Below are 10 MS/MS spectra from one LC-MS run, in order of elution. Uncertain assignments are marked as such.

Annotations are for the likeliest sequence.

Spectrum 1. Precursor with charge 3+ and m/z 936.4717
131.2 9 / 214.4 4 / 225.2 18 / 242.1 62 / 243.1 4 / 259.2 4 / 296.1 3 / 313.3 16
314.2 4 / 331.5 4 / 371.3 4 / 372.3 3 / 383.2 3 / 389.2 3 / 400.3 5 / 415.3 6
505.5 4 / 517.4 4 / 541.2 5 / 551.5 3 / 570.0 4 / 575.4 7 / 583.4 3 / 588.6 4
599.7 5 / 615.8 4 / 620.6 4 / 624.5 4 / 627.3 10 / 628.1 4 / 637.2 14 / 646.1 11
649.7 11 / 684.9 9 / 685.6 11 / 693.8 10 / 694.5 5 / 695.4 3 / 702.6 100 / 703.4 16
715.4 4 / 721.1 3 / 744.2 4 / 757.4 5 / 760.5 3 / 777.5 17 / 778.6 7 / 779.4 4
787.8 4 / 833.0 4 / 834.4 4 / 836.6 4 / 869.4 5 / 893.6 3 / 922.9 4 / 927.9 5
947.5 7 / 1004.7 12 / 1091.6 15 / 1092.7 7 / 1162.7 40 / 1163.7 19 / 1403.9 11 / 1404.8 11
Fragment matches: -
Best candidate: not identified

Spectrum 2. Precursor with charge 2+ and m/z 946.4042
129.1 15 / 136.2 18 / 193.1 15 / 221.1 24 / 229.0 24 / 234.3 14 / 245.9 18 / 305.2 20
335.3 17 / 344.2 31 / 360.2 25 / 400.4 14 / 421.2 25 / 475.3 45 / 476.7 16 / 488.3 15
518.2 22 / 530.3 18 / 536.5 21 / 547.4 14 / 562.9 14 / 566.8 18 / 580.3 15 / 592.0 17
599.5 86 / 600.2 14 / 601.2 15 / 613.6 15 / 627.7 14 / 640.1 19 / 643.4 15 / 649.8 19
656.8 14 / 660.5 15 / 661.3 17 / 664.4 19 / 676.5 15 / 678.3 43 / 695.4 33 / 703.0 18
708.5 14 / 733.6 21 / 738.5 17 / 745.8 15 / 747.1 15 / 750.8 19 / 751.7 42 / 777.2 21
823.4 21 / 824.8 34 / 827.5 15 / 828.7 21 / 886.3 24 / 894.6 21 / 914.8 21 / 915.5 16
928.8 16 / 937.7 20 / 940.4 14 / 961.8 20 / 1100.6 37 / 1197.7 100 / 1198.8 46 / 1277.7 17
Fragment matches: y_2 +SK at 234.3, y_3 +A at 305.2, y_6 +N[Deamidated]DE at 664.4, y_10 at 1100.6, y_11 +P at 1197.7, y_11++ at 599.5, b_2 +GY at 221.1, b_5 +MNN at 580.3, b_6 +D at 695.4, y_1-H2O at 129.1, b_6-NH3 at 678.3, a_2 at 193.1, prec-H2O++ at 937.7, imm. Y at 136.2, y_11 M+1 at 1198.8
Best candidate: GYMNNDPPPELN[Deamidated]DEASK
Chance of being right: 0.95
Modified residues: deamidation on N12 | Chemical formula: C79H118N20O32S | Mass error: -0.2 ppm | Share of listed intensity explained: 35% | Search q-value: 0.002 | Order not shown by the fragments: G1-Y2, M3-N5, P8-L11, N12-E14, S16-K17

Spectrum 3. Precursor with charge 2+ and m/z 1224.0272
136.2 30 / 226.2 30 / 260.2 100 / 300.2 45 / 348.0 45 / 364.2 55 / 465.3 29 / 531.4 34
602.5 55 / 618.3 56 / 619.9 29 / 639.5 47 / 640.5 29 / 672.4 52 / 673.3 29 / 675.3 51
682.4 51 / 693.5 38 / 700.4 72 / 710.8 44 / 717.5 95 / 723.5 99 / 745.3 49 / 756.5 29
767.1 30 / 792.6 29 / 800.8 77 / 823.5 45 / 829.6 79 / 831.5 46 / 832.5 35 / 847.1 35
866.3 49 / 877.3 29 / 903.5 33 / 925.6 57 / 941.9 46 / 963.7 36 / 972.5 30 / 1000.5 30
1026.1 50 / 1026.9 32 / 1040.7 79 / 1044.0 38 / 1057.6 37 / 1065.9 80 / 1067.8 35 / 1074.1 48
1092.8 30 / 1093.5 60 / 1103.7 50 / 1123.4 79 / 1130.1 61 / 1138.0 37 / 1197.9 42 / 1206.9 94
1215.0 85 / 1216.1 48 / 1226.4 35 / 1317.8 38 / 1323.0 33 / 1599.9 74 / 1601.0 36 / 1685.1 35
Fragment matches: -
Best candidate: not identified

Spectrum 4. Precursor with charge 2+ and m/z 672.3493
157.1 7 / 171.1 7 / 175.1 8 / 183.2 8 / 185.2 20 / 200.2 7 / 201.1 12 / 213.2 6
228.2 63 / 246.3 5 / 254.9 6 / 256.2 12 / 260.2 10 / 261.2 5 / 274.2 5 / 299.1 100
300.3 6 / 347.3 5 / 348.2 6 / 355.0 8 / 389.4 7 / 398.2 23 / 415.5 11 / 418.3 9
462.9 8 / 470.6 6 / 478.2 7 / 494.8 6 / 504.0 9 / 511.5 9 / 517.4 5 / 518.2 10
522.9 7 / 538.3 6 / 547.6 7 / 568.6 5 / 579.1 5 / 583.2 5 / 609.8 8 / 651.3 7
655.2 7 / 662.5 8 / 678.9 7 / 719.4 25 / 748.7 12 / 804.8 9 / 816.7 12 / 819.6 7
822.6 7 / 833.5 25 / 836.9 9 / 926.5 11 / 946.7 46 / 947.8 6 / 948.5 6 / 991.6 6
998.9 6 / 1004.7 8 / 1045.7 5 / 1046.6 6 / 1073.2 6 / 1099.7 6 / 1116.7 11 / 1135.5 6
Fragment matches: y_1 +R at 175.1, y_2 +A at 246.3, y_3 +T at 347.3, y_4 +A at 418.3, y_6 +DE at 662.5, y_7 +G at 719.4, y_8 +N at 833.5, y_9 +I at 946.7, y_10 +V at 1045.7, y_11 +A at 1116.7, b_2 +[Carbamyl]-AI at 228.2, b_3 +A at 299.1, b_4 +V at 398.2, b_5 +I at 511.5, b_9 at 926.5, y_11-NH3 at 1099.7, a_2 at 200.2, y_9 M+1 at 947.8
Best candidate: [Carbamyl]-AIAVINGDEATAR
Chance of being right: 0.85
Modified residues: carbamylation on the N-terminus | Chemical formula: C55H94N18O21 | Mass error: -0.0 ppm | Share of listed intensity explained: 52% | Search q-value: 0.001 | Order not shown by the fragments: A1-I2, D8-E9

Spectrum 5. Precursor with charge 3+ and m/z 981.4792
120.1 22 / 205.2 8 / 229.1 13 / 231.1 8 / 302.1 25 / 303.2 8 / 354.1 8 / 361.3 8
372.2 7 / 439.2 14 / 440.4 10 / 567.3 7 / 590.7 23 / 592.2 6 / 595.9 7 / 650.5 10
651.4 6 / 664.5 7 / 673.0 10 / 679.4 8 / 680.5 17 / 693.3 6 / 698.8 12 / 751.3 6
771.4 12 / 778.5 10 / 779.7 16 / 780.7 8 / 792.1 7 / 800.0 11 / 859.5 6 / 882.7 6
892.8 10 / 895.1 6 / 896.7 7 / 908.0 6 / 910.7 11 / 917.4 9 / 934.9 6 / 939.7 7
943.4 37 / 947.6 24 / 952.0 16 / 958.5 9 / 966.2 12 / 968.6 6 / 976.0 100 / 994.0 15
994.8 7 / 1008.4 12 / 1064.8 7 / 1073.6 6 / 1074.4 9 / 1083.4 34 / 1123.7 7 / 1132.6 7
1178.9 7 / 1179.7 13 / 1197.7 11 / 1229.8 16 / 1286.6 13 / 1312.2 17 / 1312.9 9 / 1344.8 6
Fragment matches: y_2 +DA at 205.2, y_3 +P at 302.1, y_4 +H at 439.2, y_5 +K at 567.3, y_6 +L at 680.5, y_7 +V at 779.7, y_8 +L at 892.8, y_10 +AT at 1064.8, y_11 +N[Deamidated] at 1179.7, y_15++ at 771.4, y_16++ +G at 800.0, y_18++ +SF at 917.4, y_21++ +MSN at 1083.4, y_24++ +GHV at 1229.8, y_25++ +L at 1286.6, y_28+++ +GAQ at 943.4, b_4 at 372.2, b_7 +LGH at 679.4, b_8 +V at 778.5, b_12 at 1197.7, b_13 +F at 1344.8, b_18++ at 882.7, b_28+++ at 952.0, b_4-H2O at 354.1, b_22-H2O++ at 1073.6, b_26-H2O++ at 1312.2, a_10 at 968.6, y_11++ or b_12-H2O++ at 590.7, b_13++ or y_20-H2O+++ at 673.0, imm. F at 120.1, y_7 M+1 at 780.7
Best candidate: DGAQLGHVMSNSFGFGGTN[Deamidated]ATLVLKHPDA
Chance of being right: 0.90
Modified residues: deamidation on N19 | Chemical formula: C128H196N36O42S | Mass error: +4.4 ppm | Share of listed intensity explained: 52% | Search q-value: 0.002 | Order not shown by the fragments: G2-Q4, G6-H7, M9-N11, F15-T18, A20-T21

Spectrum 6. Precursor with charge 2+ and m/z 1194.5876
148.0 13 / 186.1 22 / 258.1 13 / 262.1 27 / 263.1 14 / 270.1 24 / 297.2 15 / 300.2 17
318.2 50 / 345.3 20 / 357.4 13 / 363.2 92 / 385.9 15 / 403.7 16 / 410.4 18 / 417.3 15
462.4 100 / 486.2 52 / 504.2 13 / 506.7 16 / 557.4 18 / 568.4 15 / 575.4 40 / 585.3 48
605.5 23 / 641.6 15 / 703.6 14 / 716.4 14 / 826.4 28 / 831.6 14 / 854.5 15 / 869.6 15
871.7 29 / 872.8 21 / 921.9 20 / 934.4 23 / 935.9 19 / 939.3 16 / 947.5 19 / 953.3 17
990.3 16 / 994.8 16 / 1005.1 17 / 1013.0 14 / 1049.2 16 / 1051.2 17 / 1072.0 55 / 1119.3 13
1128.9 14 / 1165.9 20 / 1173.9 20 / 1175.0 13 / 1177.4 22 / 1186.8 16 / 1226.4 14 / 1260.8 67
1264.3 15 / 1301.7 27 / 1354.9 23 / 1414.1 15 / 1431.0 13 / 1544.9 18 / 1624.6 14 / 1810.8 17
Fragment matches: y_2 +DK at 262.1, y_3 +T at 363.2, y_4 +V at 462.4, y_5 +I at 575.4, y_6 +Q at 703.6, y_7 +Q at 831.6, y_11 at 1260.8, y_13 +AV at 1431.0, y_14 +N at 1544.9, b_3 +SVM at 318.2, b_5 +AD at 504.2, b_7 +VL at 716.4, y_3-H2O at 345.3, y_5-H2O at 557.4, b_3-H2O at 300.2, b_5-H2O at 486.2, b_6-H2O at 585.3, b_8-H2O at 826.4
Best candidate: SVMADVLQNAVNEAN[Deamidated]QQIVTDK
Chance of being right: 0.50
Close rivals: SVMADVLQNAVN[Deamidated]EANQQIVTDK, 0.45
The doubt is over which residue is modified.

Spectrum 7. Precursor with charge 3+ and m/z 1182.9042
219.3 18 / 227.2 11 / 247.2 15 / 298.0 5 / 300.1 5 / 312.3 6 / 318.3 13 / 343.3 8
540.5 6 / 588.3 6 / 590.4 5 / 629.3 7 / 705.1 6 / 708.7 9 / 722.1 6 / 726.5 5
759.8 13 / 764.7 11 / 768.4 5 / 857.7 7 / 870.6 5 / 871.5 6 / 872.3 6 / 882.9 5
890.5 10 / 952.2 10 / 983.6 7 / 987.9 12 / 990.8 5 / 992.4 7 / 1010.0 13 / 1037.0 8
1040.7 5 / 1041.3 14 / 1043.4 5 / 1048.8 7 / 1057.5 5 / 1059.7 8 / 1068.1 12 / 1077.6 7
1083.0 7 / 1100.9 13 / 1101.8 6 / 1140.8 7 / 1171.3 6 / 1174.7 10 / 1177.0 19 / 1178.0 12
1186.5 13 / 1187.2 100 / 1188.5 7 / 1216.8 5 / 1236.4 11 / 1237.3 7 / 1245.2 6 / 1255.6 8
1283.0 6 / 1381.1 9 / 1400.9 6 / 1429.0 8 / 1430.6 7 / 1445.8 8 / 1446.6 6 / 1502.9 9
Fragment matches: y_18++ at 1010.0, y_21++ +PAW at 1187.2, y_22++ +V at 1236.4, y_25++ +AMS at 1381.1, y_26++ +E at 1445.8, b_2 +FV at 247.2, b_3 +A at 318.3, b_8 at 857.7, b_11 +MSV at 1174.7, b_7-H2O at 768.4, b_10-H2O at 1057.5, a_2 at 219.3, y_20+++ or y_14++ at 759.8, prec-H2O+++ at 1177.0
Best candidate: FVAPEIEAMSVPAWDC[Carbamidomethyl]QPYDRVSPN[Deamidated]GAIAAQR
Chance of being right: 0.80

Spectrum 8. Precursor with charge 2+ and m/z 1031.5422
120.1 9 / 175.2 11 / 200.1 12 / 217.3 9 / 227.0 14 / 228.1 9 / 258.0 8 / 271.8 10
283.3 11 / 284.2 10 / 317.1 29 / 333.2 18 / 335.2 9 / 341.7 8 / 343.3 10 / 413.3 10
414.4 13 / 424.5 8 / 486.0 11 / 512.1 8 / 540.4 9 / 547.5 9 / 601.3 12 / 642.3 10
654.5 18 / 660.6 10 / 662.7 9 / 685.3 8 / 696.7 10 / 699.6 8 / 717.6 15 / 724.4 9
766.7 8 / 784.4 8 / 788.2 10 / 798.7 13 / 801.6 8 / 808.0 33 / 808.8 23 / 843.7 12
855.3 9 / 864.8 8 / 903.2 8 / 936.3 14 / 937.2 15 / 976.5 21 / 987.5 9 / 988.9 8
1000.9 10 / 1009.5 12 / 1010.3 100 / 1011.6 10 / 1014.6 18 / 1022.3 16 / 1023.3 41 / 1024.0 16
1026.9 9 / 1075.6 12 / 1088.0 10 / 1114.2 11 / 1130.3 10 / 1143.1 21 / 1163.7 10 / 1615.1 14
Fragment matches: y_1 +R at 175.2, y_3 +SA at 333.2, y_6 +VLD at 660.6, y_7 +G at 717.6, y_10 +GMA at 976.5, y_11 +V at 1075.6, y_17++ at 864.8, b_3 +[Carbamyl]-FSG at 335.2, b_9 at 987.5, y_6-H2O at 642.3, y_7-H2O at 699.6, b_3-H2O at 317.1, y_16++ or b_16++ at 808.0, y_16 or b_16 at 1615.1, imm. F at 120.1
Best candidate: [Carbamyl]-FSGLPTNKVVGMAGVLDSAR
Chance of being right: 0.85
Modified residues: carbamylation on the N-terminus | Chemical formula: C89H148N26O28S | Mass error: +1.0 ppm | Share of listed intensity explained: 24% | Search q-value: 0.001 | Order not shown by the fragments: F1-G3, L4-V9, G11-A13, V15-D17, S18-A19

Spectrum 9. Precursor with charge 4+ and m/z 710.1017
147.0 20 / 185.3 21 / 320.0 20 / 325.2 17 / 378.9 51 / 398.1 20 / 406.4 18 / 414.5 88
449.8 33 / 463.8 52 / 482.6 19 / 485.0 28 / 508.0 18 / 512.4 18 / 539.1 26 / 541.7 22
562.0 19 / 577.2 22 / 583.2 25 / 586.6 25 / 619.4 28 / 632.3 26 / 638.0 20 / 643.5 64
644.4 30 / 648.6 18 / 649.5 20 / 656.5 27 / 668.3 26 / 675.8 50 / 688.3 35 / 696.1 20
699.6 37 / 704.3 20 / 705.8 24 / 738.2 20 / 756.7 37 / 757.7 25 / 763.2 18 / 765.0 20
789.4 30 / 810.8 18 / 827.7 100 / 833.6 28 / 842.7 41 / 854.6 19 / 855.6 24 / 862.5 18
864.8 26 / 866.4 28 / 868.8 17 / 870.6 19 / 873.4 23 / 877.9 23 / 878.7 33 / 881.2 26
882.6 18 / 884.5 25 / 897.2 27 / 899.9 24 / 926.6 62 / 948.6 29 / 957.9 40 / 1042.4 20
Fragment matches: -
Best candidate: unidentified

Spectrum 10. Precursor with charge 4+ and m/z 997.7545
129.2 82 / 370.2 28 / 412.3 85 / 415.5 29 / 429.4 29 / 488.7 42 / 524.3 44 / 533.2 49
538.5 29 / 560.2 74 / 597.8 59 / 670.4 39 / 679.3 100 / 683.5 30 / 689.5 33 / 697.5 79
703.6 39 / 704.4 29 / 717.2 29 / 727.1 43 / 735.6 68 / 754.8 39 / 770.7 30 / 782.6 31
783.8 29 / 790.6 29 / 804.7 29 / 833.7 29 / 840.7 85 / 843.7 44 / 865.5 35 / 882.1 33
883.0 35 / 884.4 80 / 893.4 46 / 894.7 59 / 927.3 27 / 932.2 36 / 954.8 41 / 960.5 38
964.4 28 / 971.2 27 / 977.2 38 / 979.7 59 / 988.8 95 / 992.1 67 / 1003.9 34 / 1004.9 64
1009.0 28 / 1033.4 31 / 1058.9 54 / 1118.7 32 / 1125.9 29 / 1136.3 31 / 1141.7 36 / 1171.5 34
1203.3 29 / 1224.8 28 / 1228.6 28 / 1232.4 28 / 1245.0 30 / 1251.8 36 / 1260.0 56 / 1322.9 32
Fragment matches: y_8 at 893.4, y_18++ at 1004.9, y_18+++ at 670.4, y_23++ at 1260.0, b_4 at 412.3, b_7 +PPP at 703.6, b_13++ at 735.6, y_1-H2O at 129.2
Best candidate: KPGEPPPTLFEYLPDNALVFTDESHVTVPQIGGMYK picked at isotope +1
Chance of being right: 0.55

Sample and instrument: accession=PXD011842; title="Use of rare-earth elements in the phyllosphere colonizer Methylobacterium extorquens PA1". The sample was taken from Methylorubrum extorquens PA1. Sample conditions: strain: PA1; material: bacterial cells. Proteins were proteolysed with trypsin. Fragmentation by HCD; spectra measured on Orbitrap Fusion. The fragment scans are low resolution (about ±0.5 m/z).